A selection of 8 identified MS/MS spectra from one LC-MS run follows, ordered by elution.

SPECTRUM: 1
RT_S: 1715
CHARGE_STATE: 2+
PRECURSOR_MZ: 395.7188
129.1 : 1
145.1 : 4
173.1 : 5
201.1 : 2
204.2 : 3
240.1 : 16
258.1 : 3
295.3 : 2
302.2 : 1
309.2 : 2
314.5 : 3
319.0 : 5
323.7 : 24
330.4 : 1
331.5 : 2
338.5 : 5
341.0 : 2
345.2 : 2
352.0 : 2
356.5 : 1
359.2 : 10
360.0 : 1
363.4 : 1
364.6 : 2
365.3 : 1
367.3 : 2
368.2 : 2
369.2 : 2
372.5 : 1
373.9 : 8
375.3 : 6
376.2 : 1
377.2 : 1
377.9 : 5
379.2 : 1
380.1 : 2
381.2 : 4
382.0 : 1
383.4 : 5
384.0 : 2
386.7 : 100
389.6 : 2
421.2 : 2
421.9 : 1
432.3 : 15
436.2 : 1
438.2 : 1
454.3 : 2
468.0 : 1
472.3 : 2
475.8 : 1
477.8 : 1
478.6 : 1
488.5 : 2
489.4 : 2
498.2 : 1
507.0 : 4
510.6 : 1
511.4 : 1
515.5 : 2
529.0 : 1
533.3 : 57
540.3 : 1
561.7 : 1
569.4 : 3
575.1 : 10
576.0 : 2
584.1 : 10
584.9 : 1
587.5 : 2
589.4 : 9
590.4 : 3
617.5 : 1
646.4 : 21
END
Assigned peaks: b2 = 145.1; y2 = 204.2; b3-H2O = 240.1; b3 = 258.1; y3 = 319.0; y6++ = 323.7; b4 = 359.2; y7++ = 367.3; precursor-H2O++ = 386.7; y4 = 432.3; b5-H2O = 454.3; b5 = 472.3; y5 = 533.3; b6-H2O = 569.4; y6 = 646.4
Likeliest peptide: GSITLDGK (prob. 0.99)
Elemental formula: C33H59N9O13 | Bond coverage: 6 of 7 | Protein: Vegetative protein 296 (sufC, P80866) | Protein's organism: Bacillus subtilis

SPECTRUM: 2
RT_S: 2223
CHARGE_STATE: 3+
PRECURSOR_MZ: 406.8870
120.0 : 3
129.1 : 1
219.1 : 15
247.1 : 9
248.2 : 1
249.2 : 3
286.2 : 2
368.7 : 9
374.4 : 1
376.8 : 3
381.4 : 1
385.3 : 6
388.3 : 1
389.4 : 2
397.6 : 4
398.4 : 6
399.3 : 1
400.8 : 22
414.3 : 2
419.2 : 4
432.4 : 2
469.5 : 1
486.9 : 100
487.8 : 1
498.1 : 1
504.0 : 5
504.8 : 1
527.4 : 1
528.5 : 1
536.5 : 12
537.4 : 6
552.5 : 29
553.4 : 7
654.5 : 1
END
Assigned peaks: a2 = 219.1; b2 = 247.1; y7++ = 400.8; b4 = 419.2; y9++ = 486.9; y10++ = 536.5
Likeliest peptide: FVGDSRIPAEK (prob. 0.90)
Elemental formula: C54H87N15O17 | Bond coverage: 3 of 10 | Protein: Menaquinol:cytochrome c reductase cytochrome c subunit (qcrC, P46913) | Protein's organism: Bacillus subtilis

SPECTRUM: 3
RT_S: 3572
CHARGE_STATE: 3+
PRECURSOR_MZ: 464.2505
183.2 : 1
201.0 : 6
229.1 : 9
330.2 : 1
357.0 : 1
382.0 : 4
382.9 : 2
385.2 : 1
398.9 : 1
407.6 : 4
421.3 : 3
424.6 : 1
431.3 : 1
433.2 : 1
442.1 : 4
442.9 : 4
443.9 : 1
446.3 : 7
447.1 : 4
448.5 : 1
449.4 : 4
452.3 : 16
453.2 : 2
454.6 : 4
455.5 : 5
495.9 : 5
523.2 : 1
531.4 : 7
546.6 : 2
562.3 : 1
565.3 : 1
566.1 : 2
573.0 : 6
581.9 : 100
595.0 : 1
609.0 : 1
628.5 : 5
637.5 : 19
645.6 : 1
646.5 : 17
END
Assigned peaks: b2 = 229.1; y7++ = 382.0; y8++ = 446.3; y9++ = 495.9; y10++ = 531.4; y11++ = 581.9; y12-H2O++ = 637.5; y12++ = 646.5
Likeliest peptide: VETAVESLMARGK (prob. 0.99)
Elemental formula: C58H103N17O20S | Bond coverage: 6 of 12 | Protein: Glycerol-3-phosphate dehydrogenase [NAD(P)+] (gpsA, P46919) | Protein's organism: Bacillus subtilis

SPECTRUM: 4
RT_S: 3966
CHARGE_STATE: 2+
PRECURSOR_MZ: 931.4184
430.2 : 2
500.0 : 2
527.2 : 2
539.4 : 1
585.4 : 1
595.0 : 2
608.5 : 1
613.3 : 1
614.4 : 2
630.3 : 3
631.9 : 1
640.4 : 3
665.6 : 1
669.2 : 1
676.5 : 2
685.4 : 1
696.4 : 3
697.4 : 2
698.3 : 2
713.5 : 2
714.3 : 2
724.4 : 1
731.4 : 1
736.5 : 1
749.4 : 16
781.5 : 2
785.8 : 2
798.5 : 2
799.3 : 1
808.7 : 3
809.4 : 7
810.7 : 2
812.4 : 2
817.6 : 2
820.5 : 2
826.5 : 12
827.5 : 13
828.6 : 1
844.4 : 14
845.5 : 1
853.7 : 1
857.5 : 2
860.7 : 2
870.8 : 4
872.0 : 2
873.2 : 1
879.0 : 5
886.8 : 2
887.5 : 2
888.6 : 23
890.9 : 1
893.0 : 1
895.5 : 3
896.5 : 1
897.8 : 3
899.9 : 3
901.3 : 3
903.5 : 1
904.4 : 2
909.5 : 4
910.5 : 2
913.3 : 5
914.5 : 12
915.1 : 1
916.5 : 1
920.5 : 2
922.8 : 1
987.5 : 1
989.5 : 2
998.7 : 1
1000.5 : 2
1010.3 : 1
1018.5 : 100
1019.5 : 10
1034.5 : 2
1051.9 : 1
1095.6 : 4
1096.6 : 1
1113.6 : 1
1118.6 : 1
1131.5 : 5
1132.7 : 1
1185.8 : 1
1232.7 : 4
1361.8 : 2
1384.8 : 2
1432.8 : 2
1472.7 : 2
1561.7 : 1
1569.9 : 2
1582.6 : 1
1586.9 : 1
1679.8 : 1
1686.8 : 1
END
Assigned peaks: b5 = 630.3; b6-NH3 = 714.3; y6 = 749.4; y14++ = 781.5; y7 = 820.5; b7-H2O = 826.5; b7-NH3 = 827.5; b7-NH3 iso1 = 828.6; b7 = 844.4; b7 iso1 = 845.5; y8-NH3 = 904.4; y9 = 1018.5; y9 iso1 = 1019.5; b10-H2O = 1095.6; y10 = 1131.5; y10 iso1 = 1132.7; y11 = 1232.7; y12 = 1361.8
Likeliest peptide: WNEAETIPTAPSEC(cam)EK (prob. 0.99)
Elemental formula: C79H120N20O30S | Bond coverage: 7 of 15 | Protein: Protein phosphatase PrpC (prpC, O34779) | Protein's organism: Bacillus subtilis

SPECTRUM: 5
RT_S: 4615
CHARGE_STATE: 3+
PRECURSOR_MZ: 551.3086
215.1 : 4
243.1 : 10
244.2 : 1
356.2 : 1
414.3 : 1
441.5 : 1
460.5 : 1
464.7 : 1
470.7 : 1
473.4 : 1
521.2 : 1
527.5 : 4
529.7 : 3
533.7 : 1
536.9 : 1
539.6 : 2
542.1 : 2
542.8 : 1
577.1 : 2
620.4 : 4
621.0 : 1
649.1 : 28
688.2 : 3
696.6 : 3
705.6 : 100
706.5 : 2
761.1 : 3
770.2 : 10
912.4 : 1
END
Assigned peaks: a2 = 215.1; b2 = 243.1; y10++ = 527.5; y11++ = 577.1; y12++ = 620.4; y13++ = 649.1; y14++ = 705.6; y15-H2O++ = 761.1; y15++ = 770.2
Likeliest peptide: LELGSVGDIIHRGGTK (prob. 0.90)
Elemental formula: C71H122N22O23 | Bond coverage: 6 of 15 | Protein: ATP-dependent 6-phosphofructokinase (pfkA, O34529) | Protein's organism: Bacillus subtilis

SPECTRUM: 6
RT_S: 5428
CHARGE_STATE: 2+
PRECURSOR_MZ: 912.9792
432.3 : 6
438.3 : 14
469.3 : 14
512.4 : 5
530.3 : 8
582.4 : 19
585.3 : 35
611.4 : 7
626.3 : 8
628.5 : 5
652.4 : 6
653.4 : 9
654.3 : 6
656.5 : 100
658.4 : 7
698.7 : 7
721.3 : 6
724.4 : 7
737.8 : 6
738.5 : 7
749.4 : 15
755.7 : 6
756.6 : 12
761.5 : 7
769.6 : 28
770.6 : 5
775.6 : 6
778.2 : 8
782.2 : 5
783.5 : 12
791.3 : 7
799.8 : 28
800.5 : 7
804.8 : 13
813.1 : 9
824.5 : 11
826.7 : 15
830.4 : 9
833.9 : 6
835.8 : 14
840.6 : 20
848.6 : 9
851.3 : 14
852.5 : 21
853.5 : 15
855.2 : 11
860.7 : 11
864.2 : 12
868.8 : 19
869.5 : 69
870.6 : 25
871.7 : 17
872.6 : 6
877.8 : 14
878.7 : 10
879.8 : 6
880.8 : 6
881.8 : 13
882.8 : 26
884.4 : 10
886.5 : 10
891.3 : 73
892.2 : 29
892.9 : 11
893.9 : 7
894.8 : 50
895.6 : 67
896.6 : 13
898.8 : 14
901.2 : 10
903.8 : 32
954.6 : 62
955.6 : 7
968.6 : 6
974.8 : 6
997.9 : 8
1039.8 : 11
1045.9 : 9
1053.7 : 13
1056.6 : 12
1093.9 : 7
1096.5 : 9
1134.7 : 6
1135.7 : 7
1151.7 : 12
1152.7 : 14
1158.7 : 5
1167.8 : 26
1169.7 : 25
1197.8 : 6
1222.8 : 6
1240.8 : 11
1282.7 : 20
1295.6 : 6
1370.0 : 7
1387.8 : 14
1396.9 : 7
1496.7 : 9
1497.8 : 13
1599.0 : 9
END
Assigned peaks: y3 = 438.3; y4 = 585.3; y5 = 656.5; b6 = 658.4; y6 = 769.6; y6 iso1 = 770.6; y7 = 840.6; precursor-H2O++ = 903.8; y8 = 954.6; y8 iso1 = 955.6; b9-NH3 = 968.6; y9 = 1053.7; b10 = 1056.6; b11-H2O = 1151.7; b11-NH3 = 1152.7; y10 = 1167.8; b11 = 1169.7; b12-H2O = 1222.8; b12 = 1240.8; y11 = 1282.7; b13 = 1387.8; y13 = 1497.8; y14 = 1599.0
Likeliest peptide: LITTNDNVNAIAFYQK (prob. 0.99)
Elemental formula: C82H129N21O26 | Bond coverage: 11 of 15 | Protein: Uncharacterized protein YdhI (ydhI, O05501) | Protein's organism: Bacillus subtilis

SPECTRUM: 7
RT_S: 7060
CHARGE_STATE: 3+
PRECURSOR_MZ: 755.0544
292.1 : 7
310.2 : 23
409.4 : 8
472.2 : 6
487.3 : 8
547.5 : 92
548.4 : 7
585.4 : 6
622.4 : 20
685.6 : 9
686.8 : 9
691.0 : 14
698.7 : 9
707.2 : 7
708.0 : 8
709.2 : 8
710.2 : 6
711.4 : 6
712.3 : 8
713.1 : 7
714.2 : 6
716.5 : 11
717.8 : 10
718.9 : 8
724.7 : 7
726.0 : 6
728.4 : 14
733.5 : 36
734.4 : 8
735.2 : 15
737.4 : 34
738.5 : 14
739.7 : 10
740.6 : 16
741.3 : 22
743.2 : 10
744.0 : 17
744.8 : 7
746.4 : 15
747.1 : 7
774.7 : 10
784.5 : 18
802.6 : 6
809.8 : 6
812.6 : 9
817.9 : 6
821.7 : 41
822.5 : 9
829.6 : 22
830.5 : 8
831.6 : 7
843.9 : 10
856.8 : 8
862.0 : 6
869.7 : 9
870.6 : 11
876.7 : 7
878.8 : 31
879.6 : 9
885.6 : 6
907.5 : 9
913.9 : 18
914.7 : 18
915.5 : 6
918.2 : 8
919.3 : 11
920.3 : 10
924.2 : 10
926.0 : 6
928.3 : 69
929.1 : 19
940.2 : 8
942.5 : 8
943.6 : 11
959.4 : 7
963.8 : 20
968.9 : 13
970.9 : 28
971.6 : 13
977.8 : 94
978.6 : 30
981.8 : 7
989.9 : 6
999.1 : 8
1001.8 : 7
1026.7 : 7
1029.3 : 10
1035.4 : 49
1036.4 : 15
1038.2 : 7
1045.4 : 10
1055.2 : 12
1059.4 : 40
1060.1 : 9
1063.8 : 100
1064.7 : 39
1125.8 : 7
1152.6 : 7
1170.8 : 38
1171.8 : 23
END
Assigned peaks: y2 = 310.2; y3 = 409.4; y9++ = 547.5; b5 = 585.4; y5 = 622.4; b6 = 716.5; y6 = 737.4; y6 iso1 = 738.5; y13++ = 774.7; b14++ = 821.7; b7 = 829.6; b7 iso1 = 830.5; b15++ = 878.8; y15++ = 913.9; b16++ = 928.3; b8 = 942.5; y16++ = 970.9; b17++ = 977.8; y17++ = 1035.4; b18++ = 1059.4; y18++ = 1063.8; b10-H2O = 1152.6; b10 = 1170.8; b10 iso1 = 1171.8
Likeliest peptide: HGENFMILLDSRLDNVVYK (prob. 0.99)
Elemental formula: C101H159N27O30S | Bond coverage: 15 of 18 | Protein: Small ribosomal subunit protein uS4 (rpsD, P21466) | Protein's organism: Bacillus subtilis

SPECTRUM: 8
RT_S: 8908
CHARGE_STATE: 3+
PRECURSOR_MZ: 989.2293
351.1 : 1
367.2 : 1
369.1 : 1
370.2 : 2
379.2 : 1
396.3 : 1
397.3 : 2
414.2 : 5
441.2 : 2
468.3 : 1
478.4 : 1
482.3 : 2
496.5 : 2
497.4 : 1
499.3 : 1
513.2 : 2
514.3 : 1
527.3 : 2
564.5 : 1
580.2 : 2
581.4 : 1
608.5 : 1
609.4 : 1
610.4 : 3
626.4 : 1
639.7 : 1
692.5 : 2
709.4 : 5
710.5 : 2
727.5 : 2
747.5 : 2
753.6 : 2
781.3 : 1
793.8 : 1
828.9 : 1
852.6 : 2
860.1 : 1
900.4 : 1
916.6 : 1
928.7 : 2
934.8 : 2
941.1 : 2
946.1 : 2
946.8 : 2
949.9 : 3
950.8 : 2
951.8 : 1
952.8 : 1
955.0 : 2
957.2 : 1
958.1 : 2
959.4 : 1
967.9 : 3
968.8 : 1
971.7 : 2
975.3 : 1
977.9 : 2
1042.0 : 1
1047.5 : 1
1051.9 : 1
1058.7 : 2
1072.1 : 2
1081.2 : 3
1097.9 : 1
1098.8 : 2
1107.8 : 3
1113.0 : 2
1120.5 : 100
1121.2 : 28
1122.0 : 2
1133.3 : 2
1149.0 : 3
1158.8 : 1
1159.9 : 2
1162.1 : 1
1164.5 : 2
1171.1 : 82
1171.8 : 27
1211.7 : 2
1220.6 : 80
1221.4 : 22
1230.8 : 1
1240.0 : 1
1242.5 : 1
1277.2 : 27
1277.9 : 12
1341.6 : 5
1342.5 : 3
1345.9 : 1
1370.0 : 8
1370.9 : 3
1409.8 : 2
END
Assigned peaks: b4 = 414.2; b7-H2O = 709.4; b7-H2O iso1 = 710.5; y18++ = 949.9; y21++ = 1120.5; y22++ = 1171.1; y23++ = 1220.6; y24++ = 1277.2; y25++ = 1341.6; y26++ = 1370.0
Likeliest peptide: INGEIVTPMLNGSILEGITRNSVIALLK (prob. 0.90)
Elemental formula: C131H229N35O40S | Bond coverage: 7 of 27 | Protein: Branched-chain-amino-acid aminotransferase 2 (ilvK, P39576) | Protein's organism: Bacillus subtilis

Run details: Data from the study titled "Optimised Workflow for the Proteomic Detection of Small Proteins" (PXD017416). The sample under study is from Bacillus subtilis subsp. subtilis str. 168. Conditions of this sample: strain: 168 trp+; material: cells; extract: Lys-C digest; method: LTQ Orbitrap Elite, CID. Fragmentation was carried out by CID. The fragment scans are low resolution (about ±0.5 m/z).